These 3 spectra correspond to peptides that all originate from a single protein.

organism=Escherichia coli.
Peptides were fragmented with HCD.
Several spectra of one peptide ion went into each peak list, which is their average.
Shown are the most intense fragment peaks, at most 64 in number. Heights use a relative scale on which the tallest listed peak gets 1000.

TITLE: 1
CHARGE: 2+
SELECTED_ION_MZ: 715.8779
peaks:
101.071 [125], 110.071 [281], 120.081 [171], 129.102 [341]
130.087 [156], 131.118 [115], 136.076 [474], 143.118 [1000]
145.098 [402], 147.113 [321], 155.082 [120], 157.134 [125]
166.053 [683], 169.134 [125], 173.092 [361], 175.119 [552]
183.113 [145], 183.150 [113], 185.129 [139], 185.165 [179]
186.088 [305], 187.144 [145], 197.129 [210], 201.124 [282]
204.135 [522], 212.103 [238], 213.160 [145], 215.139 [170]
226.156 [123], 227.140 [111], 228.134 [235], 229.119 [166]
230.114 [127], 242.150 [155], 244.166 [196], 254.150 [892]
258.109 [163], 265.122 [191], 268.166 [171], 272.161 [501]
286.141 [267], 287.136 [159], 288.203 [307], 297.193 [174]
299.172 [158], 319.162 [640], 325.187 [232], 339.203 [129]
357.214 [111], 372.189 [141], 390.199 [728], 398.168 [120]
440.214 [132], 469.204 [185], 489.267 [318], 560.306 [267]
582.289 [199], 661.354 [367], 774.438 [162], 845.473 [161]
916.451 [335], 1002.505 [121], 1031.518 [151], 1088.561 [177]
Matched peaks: 143.118 a2, 254.150 b3-H2O, 390.199 y4, 319.162 y3, 204.135 y2, 272.161 b3, 145.098 internal TA-CO, 661.354 y7, 173.092 internal TA, 129.102 y1-H2O, 147.113 y1, 489.267 y5, 186.088 internal AGG, 286.141 internal VAN(+0.98), 560.306 y6, 212.103 internal TAG-H2O, 325.187 b4-H2O, 197.129 internal LT-H2O, 244.166 a3, 1088.561 y12, 215.139 internal LT, 258.109 internal GEA, 774.438 y8, 845.473 y9, 287.136 internal TAGG, 130.087 y1-NH3, 242.150 internal AVA, 187.144 internal LT-CO, 372.189 y4-H2O, 185.129 internal AL, 230.114 internal TAG, 157.134 internal AL-CO, 155.082 internal TA-H2O, 357.214 internal ALTA
Proposed peptides:
1) GLTAGGEALTAVAN(+0.98)GK (0.99)

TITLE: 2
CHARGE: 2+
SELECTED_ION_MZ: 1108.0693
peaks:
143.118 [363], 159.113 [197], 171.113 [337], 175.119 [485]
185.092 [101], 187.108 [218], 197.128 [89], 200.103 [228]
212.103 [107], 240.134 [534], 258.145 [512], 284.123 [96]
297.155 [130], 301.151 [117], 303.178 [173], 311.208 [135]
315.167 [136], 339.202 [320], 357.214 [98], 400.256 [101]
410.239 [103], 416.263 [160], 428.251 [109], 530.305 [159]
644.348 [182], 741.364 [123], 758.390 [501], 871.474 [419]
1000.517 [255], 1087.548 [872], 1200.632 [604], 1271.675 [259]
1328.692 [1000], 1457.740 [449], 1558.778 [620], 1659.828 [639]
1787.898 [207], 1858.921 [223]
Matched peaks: 1328.692 y12, 1087.548 y9, 1659.828 y15, 1558.778 y14, 1200.632 y10, 240.134 b3-H2O, 258.145 b3, 175.119 y1, 1457.740 b15, 871.474 y7, 143.118 a2, 171.113 b2, 339.202 b4-H2O, 1271.675 y11, 1000.517 y8, 200.103 internal AQ, 1858.921 y17, 187.108 internal SV, 1787.898 y16, 159.113 internal SV-CO, 644.348 y5, 303.178 y2, 416.263 y3, 530.305 y4, 301.151 internal AQT, 428.251 b5, 410.239 b5-H2O, 400.256 a5, 357.214 b4
Proposed peptides:
1) GISVAQTTEGALSEINNNLQR (0.99)

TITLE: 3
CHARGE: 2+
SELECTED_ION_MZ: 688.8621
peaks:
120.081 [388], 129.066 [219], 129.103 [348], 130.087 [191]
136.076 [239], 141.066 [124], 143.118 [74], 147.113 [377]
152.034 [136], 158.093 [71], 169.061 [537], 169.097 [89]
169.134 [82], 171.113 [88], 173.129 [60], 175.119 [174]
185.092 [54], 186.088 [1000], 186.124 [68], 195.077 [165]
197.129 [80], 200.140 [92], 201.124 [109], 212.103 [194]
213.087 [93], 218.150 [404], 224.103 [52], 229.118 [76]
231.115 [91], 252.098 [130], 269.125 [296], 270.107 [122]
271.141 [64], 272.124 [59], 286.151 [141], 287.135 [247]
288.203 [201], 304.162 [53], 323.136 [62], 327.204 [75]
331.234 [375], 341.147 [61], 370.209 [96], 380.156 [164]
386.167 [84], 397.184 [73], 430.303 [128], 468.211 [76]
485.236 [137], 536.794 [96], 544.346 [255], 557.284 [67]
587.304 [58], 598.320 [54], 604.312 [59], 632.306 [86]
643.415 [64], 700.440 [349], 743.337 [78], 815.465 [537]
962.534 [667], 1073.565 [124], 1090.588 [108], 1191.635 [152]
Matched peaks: 186.088 b2, 962.534 y9, 815.465 y8, 169.061 b2-NH3, 218.150 y2, 120.081 Imm-F, 147.113 y1, 331.234 y3, 700.440 y7, 129.103 y1-H2O, 269.125 b3-H2O, 544.346 y5, 287.135 b3, 130.087 y1-NH3, 1191.635 y11, 430.303 y4, 1073.565 y10-NH3, 270.107 b3-NH3, 201.124 y2-NH3, 1090.588 y10, 370.209 internal GVNV, 200.140 y2-H2O, 386.167 internal N(+0.98)GVN, 327.204 internal NVL, 397.184 b4-H2O, 158.093 a2, 271.141 internal GVN, 643.415 y6, 272.124 internal N(+0.98)GV
Proposed peptides:
1) GQTQFN(+0.98)GVNVLAK (0.99)

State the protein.
Flagellin (fliC, P04949).

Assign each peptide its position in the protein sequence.
GISVAQTTEGALSEINNNLQR (71-91), GQTQFNGVNVLAK (128-140), GLTAGGEALTAVANGK (391-406).

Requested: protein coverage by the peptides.
50 out of 498 residues (10%).